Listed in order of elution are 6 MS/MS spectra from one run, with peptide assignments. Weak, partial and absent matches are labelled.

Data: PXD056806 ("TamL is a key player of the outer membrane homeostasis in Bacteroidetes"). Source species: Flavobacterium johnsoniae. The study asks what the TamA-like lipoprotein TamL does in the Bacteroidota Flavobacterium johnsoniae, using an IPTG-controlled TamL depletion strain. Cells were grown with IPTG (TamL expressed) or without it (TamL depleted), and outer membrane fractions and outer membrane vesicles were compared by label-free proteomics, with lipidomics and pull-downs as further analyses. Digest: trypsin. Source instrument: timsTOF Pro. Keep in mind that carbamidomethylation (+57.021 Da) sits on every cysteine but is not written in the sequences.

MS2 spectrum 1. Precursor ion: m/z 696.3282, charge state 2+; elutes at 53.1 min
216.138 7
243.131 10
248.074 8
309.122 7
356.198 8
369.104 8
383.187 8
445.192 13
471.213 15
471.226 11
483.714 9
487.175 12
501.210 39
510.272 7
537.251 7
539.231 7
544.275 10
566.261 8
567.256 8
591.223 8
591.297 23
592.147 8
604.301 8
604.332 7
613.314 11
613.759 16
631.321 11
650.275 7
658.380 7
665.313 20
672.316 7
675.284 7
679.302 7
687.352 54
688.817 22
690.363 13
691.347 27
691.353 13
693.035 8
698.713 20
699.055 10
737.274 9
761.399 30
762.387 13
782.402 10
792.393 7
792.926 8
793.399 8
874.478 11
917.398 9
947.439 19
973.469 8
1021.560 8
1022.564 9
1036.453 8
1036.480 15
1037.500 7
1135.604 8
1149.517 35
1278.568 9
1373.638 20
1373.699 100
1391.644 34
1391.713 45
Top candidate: IENNETFSYFK
Probability: 90%
Error: +1.0 ppm; Precursor neutral mass: 1390.642 Da
Peak assignments:
  544.275 y4
  691.347 y5
  792.393 y6
  1149.517 y9
  1278.568 y10
  243.131 b2
  471.226 b4
  566.261 y9-H2O++
  917.398 b8-H2O
  1391.644 prec
Further peaks fit a co-eluting peptide: QGANFLAVCGQVK [z=2] - b6 631.321, y6 690.363, y7 761.399, y8 874.478

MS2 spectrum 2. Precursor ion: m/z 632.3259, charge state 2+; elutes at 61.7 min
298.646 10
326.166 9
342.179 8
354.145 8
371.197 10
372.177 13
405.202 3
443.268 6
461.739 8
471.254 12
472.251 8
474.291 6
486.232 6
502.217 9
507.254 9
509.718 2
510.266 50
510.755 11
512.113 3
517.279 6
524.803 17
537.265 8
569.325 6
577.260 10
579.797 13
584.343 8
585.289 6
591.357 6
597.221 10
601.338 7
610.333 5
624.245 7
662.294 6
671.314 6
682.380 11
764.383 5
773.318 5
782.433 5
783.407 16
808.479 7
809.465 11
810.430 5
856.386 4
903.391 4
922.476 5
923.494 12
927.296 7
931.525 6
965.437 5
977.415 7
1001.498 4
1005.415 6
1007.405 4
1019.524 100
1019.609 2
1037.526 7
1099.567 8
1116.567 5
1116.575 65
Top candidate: FPPPYIIECK
Probability: 90%
Error: +0.2 ppm; Precursor neutral mass: 1262.637 Da
Peak assignments:
  922.476 y7
  461.739 y7++
  1019.524 y8
  510.266 y8++
  1116.575 y9
  342.179 b3
  584.343 int(PPYII)

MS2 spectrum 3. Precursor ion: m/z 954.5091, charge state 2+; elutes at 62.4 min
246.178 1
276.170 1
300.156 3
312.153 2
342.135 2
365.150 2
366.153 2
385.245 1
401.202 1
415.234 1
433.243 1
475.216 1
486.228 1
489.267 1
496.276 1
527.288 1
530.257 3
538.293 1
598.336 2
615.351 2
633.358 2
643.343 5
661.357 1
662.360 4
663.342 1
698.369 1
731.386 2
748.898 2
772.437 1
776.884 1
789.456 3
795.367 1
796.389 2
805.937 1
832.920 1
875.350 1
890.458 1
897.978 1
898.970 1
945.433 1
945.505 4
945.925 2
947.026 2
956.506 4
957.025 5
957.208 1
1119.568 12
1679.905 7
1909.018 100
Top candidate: IDALTFKPQVGEAYEVK
Probability: 90%
Error: -0.2 ppm; Precursor neutral mass: 1907.004 Da
Peak assignments:
  246.178 y2
  538.293 y4
  1119.568 y10
  1679.905 y15
  897.978 y16++
  300.156 b3
  661.357 b6
  789.456 b7
  496.276 b5-H2O
  643.343 b6-H2O
  772.437 b7-NH3
  633.358 a6
  945.505 prec-H2O++
  401.202 int(DALT)
  433.243 int(ALTF)

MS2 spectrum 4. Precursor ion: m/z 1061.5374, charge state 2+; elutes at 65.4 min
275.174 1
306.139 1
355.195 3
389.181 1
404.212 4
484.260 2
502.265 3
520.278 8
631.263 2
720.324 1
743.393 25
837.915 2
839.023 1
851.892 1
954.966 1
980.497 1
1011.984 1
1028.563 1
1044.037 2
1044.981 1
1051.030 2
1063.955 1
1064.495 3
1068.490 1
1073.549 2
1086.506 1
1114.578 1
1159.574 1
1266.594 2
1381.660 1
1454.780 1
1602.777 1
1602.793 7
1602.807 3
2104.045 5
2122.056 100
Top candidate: TLFSAPGTSTSSEIPLEEQK
Probability: 90%
Error: +5.9 ppm; Precursor neutral mass: 2121.060 Da
Peak assignments:
  275.174 y2
  404.212 y3
  743.393 y6
  1159.574 y10
  1602.793 y15
  520.278 b5
  1266.594 b13
  502.265 b5-H2O
  2122.056 prec

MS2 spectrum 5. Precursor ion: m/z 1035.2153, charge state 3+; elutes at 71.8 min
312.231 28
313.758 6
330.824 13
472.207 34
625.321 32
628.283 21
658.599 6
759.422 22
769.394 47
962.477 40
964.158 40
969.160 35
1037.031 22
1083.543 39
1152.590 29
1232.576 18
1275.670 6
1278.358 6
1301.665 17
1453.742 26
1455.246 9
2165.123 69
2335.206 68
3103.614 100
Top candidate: VVIEDNVGIGALCTIDKGVTGDTTIKEGTK
Probability: 60%
Precursor neutral mass: 3102.624 Da
Peak assignments:
  625.321 y12++
  962.477 y18++
  2165.123 y21
  2335.206 y23
  969.160 y28+++
  312.231 b3
  769.394 b7
  759.422 y7-NH3
  3103.614 prec

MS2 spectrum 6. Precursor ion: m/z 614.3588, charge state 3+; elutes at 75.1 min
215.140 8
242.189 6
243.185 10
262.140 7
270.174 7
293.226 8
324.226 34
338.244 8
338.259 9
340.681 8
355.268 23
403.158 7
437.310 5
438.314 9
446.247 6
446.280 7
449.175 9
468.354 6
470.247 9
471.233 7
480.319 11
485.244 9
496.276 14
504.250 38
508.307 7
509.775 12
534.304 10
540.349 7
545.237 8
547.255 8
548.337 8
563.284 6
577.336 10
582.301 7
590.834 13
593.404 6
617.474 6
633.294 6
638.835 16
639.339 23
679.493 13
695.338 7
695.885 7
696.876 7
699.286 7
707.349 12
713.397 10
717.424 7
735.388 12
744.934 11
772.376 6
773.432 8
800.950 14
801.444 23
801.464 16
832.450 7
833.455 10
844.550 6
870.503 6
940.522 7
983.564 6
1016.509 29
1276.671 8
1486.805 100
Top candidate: LKIPLLFGQDVIHGYK
Probability: 90%
Error: -3.5 ppm; Precursor neutral mass: 1840.055 Da
Peak assignments:
  504.250 y4
  1016.509 y9
  582.301 y10++
  1276.671 y11
  638.835 y11++
  1486.805 y13
  242.189 b2
  355.268 b3
  735.388 y13-NH3++
  338.244 b3-NH3
  324.226 int(IPL)
  437.310 int(IPLL)
  471.233 int(IHGY)
  639.339 y11++ 13C